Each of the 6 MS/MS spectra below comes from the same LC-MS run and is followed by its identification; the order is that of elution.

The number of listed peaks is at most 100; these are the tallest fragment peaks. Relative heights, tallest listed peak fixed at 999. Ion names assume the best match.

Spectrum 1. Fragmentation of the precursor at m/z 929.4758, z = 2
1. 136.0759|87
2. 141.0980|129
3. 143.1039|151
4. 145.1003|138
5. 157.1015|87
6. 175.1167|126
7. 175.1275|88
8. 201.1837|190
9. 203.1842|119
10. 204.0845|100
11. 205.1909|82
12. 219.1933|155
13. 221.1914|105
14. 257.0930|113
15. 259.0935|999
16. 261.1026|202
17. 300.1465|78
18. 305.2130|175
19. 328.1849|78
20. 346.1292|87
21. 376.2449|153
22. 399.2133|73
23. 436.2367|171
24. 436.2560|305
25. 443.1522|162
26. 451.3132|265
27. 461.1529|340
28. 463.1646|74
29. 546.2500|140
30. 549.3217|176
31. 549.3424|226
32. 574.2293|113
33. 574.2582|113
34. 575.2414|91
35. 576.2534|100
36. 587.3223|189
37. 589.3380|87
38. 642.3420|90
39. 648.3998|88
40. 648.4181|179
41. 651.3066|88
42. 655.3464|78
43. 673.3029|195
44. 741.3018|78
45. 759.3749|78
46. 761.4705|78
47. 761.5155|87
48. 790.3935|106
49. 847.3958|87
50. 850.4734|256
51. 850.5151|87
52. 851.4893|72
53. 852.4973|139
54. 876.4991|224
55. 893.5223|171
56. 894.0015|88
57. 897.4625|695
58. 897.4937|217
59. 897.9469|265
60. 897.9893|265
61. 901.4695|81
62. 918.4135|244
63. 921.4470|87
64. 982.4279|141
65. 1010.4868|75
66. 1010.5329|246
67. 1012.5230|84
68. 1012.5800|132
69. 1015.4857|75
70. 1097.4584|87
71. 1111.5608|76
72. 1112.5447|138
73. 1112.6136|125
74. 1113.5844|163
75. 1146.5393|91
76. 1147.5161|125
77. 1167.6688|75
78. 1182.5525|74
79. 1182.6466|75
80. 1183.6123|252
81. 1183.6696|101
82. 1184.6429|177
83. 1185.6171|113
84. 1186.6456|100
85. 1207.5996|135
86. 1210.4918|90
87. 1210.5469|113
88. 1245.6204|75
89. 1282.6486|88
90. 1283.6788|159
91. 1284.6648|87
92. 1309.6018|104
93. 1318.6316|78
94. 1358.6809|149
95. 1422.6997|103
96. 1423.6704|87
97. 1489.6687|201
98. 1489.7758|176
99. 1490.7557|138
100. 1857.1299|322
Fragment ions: 175.1167 (y(1)+), 651.3066 (y(5)+), 982.4279 (y(8)+), 1097.4584 (y(9)+), 1210.5469 (y(10)+), 1309.6018 (y(11)+), 1422.6997 (y(12)+), 436.2560 (b(1)+), 549.3424 (b(2)+), 648.3998 (b(3)+), 876.4991 (b(5)+), 1207.5996 (b(8)+), 587.3223 (y(5)-CH4SO+), 1146.5393 (y(10)-CH4SO+), 1358.6809 (y(12)-CH4SO+), 1318.6316 (b(9)-H2O+), 305.2130 (whole tag)
Assignment: [iTRAQ8plex]-MLVLDESDEM[Oxidation]LSR - fairly high

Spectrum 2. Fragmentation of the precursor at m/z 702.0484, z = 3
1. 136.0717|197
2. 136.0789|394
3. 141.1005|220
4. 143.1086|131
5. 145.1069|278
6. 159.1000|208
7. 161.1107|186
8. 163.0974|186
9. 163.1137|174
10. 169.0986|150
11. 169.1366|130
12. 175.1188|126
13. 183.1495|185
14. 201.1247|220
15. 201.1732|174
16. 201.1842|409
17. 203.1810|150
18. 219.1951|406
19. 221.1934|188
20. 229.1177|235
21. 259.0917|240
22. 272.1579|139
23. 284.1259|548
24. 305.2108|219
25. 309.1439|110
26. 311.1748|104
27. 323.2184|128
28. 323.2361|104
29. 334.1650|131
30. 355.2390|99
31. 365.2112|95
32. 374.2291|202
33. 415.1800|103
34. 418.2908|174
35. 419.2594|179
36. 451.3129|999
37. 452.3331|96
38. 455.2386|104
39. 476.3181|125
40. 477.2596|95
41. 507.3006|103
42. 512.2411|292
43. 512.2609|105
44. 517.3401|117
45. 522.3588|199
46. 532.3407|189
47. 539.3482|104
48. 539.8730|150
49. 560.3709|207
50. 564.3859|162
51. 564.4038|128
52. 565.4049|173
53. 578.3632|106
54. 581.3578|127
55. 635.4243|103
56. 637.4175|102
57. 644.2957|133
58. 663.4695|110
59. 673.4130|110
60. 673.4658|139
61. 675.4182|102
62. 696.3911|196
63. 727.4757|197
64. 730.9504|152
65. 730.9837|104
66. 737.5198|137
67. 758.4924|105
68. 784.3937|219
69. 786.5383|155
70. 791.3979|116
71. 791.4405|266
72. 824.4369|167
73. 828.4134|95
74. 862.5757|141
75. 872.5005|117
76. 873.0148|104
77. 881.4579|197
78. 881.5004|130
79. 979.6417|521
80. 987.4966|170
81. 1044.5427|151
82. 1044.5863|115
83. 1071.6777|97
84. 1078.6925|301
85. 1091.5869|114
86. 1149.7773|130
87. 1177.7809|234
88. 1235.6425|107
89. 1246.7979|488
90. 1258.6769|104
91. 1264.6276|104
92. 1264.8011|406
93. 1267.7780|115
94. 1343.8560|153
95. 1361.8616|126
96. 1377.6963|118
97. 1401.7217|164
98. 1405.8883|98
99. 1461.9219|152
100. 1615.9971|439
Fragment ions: 451.3129 (y(1)+), 564.4038 (y(2)+), 727.4757 (y(3)+), 418.2908 (b(1)+), 581.3578 (b(2)+), 696.3911 (b(3)+), 824.4369 (b(4)+), 987.4966 (b(5)+), 1044.5427 (b(6)+), 1264.6276 (b(8)+), 1377.6963 (b(9)+), 305.2108 (whole tag)
Assignment: [iTRAQ8plex]-LYDQYGYGIYIK[iTRAQ8plex] - fairly high

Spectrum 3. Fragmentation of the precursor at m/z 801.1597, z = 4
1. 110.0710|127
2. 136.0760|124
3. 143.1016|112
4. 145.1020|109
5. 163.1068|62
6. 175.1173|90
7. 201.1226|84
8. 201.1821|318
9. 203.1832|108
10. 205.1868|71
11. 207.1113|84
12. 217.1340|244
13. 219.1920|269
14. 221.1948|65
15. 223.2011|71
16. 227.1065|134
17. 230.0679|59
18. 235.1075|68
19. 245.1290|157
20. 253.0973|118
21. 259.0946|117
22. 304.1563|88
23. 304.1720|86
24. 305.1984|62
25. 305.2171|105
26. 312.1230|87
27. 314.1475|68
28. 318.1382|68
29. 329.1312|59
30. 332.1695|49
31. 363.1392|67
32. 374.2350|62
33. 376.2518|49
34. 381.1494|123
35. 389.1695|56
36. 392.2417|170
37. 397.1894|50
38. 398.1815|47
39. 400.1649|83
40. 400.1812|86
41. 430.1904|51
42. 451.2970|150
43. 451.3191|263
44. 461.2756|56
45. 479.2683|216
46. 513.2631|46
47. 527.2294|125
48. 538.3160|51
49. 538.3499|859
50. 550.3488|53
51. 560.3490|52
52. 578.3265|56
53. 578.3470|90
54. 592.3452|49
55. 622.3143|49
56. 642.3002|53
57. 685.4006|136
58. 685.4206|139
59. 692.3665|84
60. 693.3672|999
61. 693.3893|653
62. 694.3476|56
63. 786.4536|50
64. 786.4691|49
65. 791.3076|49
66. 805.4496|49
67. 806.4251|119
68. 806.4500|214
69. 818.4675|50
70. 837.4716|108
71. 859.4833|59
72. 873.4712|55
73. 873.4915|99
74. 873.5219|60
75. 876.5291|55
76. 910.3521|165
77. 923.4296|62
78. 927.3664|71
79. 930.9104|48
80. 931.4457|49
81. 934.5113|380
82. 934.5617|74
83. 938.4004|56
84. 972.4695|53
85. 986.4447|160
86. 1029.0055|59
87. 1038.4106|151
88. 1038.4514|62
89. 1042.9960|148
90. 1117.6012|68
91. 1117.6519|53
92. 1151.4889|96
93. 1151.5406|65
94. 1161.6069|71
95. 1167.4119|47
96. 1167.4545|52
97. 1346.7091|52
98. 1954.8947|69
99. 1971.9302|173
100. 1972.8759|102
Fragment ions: 451.3191 (y(1)+), 538.3499 (y(2)+), 685.4206 (y(3)+), 786.4691 (y(4)+), 873.4915 (y(5)+), 1117.6012 (y(7)+), 392.2417 (b(1)+), 479.2683 (b(2)+), 578.3470 (b(3)+), 693.3672 (b(4)+), 806.4500 (b(5)+), 934.5113 (b(6)+), 1346.7091 (b(9)+), 1971.9302 (b(14)+), 986.4447 (b(14)++), 1042.9960 (b(15)++), 1954.8947 (b(14)-NH3+), 550.3488 (a(3)+), 381.1494 (int(HDQ)), 110.0710 (immonium H)
Assignment: [iTRAQ8plex]-SSVDIQPEWNMHDQIPFSTFSK[iTRAQ8plex] - high

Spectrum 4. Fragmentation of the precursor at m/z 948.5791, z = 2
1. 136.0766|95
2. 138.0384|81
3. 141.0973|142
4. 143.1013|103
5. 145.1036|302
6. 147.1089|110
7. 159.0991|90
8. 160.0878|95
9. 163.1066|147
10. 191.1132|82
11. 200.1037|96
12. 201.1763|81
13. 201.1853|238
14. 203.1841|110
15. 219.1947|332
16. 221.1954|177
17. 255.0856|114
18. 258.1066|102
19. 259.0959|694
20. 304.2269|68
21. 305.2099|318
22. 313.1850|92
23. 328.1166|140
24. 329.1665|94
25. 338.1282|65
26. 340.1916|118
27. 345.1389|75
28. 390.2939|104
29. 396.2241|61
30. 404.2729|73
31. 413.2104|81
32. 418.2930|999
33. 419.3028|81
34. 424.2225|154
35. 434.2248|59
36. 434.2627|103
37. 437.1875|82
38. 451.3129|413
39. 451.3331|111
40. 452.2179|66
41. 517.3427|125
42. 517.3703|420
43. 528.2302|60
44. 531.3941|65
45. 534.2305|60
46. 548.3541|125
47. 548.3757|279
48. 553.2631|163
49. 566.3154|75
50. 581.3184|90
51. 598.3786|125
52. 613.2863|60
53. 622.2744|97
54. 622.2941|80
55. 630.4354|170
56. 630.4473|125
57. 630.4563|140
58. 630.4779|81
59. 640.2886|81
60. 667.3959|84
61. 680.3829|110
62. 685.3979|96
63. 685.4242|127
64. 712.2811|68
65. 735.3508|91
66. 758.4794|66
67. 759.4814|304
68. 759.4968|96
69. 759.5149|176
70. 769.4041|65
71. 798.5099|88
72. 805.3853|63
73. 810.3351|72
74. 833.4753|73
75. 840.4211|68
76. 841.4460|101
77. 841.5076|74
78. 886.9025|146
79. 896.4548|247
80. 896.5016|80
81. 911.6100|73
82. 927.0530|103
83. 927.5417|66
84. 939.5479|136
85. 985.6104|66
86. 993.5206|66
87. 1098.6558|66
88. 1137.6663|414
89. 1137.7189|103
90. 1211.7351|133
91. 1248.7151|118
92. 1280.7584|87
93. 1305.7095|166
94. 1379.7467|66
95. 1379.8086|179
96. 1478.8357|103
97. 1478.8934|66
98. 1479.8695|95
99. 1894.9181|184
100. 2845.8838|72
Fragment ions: 451.3129 (y(1)+), 598.3786 (y(2)+), 685.4242 (y(3)+), 798.5099 (y(4)+), 1137.6663 (y(7)+), 1379.8086 (y(9)+), 1478.8934 (y(10)+), 418.2930 (b(1)+), 517.3703 (b(2)+), 630.4473 (b(3)+), 759.4968 (b(4)+), 1098.6558 (b(7)+), 1211.7351 (b(8)+), 667.3959 (y(3)-H2O+), 1248.7151 (y(8)-H2O+), 1280.7584 (b(9)-H2O+), 305.2099 (whole tag)
Assignment: [iTRAQ8plex]-IVIEPEILSFK[iTRAQ8plex] - high

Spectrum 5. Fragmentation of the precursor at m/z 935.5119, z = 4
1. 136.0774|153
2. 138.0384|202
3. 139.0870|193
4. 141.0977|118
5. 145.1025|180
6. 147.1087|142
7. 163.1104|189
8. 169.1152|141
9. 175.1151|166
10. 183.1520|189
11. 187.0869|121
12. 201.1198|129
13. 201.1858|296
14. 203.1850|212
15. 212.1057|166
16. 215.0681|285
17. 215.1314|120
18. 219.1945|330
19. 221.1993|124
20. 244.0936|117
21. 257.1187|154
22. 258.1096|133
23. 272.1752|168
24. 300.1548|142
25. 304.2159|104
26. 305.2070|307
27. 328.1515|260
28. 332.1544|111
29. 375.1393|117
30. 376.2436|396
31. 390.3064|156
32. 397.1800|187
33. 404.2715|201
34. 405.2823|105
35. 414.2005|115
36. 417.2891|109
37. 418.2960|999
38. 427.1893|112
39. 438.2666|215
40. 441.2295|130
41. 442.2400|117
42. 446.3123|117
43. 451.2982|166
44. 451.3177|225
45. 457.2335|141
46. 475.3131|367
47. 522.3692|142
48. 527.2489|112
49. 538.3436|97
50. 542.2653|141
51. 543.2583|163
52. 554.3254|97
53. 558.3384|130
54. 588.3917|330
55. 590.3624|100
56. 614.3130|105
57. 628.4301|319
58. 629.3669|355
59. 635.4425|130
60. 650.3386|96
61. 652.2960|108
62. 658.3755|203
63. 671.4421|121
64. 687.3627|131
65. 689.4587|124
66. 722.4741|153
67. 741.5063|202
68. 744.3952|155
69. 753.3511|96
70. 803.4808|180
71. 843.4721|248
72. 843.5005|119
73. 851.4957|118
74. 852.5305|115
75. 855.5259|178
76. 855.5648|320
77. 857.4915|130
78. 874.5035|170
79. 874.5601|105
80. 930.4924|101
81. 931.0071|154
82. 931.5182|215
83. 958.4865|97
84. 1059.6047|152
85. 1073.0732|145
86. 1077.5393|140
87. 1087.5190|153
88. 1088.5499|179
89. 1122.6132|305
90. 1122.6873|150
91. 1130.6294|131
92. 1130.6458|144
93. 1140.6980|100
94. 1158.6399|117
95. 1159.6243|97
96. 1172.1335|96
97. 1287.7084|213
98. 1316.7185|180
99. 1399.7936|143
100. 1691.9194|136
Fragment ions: 558.3384 (y(6)+), 629.3669 (y(7)+), 744.3952 (y(8)+), 843.4721 (y(9)+), 958.4865 (y(10)+), 1087.5190 (y(11)+), 1691.9194 (y(14)+), 930.4924 (y(16)++), 658.3755 (y(17)+++), 1073.0732 (y(19)++), 1122.6132 (y(20)++), 1172.1335 (y(21)++), 418.2960 (b(1)+), 628.4301 (b(3)+), 741.5063 (b(4)+), 855.5648 (b(5)+), 1140.6980 (b(8)+), 1122.6873 (b(8)-H2O+), 390.3064 (a(1)+), 931.0071 (parent-H2O++++), 258.1096 (int(DAA)), 414.2005 (int(PSTQ)), 438.2666 (int(PIIN))
Assignment: [iTRAQ8plex]-IPIINPSTQQVVGDIPAATK[iTRAQ8plex]EDVDAAVAAAR - high

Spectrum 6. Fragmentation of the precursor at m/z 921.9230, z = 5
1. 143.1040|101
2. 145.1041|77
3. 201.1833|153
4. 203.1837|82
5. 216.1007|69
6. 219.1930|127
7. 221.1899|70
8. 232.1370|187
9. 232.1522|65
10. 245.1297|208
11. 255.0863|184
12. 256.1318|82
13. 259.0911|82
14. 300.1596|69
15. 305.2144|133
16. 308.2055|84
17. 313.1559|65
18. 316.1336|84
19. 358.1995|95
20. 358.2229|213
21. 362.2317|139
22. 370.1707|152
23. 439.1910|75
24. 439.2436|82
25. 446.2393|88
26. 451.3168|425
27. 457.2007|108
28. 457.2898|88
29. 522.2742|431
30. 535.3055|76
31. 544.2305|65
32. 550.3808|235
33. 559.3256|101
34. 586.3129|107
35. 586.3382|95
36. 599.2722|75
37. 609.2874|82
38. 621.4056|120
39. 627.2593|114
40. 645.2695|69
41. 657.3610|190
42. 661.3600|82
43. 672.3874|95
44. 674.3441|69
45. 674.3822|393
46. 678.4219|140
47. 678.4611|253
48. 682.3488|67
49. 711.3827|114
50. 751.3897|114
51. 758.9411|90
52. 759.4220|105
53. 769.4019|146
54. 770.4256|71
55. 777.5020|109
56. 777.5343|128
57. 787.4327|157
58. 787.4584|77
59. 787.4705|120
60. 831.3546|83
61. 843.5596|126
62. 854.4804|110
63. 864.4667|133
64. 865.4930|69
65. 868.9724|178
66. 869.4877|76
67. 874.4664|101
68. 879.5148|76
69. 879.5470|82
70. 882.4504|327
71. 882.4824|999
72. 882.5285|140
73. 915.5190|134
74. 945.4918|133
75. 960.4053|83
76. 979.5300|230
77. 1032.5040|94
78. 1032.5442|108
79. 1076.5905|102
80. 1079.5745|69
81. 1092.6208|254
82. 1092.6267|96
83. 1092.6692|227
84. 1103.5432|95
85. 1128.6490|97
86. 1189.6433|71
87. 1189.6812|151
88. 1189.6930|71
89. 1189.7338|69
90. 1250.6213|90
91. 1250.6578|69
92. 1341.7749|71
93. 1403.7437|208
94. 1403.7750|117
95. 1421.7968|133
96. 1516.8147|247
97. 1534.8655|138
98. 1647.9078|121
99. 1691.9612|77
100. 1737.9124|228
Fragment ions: 232.1370 (y(2)+), 446.2393 (y(4)+), 559.3256 (y(5)+), 787.4327 (y(7)+), 874.4664 (y(8)+), 945.4918 (y(9)+), 1032.5442 (y(10)+), 1250.6213 (y(12)+), 362.2317 (b(1)+), 674.3822 (b(4)+), 787.4584 (b(5)+), 915.5190 (b(6)+), 879.5470 (b(11)++), 1092.6267 (b(15)++), 1737.9124 (y(17)-H2O+), 657.3610 (b(4)-NH3+), 770.4256 (b(5)-NH3+), 305.2144 (whole tag)
Assignment: [iTRAQ8plex]-GPSQIQPSILK[iTRAQ8plex]PDITAPGTNILAAYSLFASASDILVDGR - fairly high

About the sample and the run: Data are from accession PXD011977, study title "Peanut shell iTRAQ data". Sample species: Arachis hypogaea. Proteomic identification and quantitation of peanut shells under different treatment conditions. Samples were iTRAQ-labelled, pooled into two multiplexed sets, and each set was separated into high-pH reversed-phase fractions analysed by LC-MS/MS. The sample: run type: fraction series; material: shell; extract: high-pH reversed-phase peptide fraction; itraq channels: mixed treatment conditions. Digestion of the proteins employed trypsin. Data were collected on TripleTOF 5600.